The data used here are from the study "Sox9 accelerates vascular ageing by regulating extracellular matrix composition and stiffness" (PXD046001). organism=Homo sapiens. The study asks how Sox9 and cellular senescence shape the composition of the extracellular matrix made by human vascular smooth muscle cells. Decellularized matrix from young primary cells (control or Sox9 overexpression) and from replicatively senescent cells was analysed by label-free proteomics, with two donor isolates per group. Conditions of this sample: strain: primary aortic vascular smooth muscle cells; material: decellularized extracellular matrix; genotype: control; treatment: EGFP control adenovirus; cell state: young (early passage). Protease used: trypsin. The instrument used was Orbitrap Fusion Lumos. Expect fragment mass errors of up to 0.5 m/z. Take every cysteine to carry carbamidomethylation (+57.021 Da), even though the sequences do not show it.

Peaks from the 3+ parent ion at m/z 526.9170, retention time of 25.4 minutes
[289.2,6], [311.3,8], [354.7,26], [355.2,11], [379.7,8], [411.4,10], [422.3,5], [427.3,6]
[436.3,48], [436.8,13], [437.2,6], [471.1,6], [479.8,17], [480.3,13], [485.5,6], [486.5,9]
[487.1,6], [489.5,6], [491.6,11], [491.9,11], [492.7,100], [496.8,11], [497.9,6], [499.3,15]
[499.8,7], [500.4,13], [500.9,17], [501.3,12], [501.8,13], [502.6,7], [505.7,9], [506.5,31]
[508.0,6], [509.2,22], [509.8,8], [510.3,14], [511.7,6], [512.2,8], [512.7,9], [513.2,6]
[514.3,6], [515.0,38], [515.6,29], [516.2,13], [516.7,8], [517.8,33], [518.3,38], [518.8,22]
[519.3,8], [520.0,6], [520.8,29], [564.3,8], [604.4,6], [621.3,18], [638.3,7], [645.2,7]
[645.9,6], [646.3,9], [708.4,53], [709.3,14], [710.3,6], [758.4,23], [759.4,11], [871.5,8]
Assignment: QVCEQLISGQM[Oxidation]NR [secure, 99%]
PTMs: oxidation on M11
Molecular formula: C62H107N21O23S2
Calculated monoisotopic mass: 1577.7290 Da
Precursor mass error: +0.1 ppm
Intensity explained: 30%
Bonds covered: 6 of 12
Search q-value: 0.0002
Protein's organism: Homo sapiens
Measured neutral mass: 1577.729 Da
Order not fixed by the main ion series: Q1-Q5, Q10-M11, N12-R13
Ions assigned: y2 289.2 | y4 564.3 | y5 621.3 | y5 2+ 311.3 | y6 708.4 | y6 2+ 354.7 | y7 2+ 411.4 | b5 645.2 | b6 758.4 | b6 2+ 379.7 | b7 871.5 | b8 2+ 479.8 | b11 2+ 645.9 | y3 or b7 2+ 436.3 | b4-H2O or b9-H2O 2+ 499.3 | y6 isotope 709.3 | b6 isotope 759.4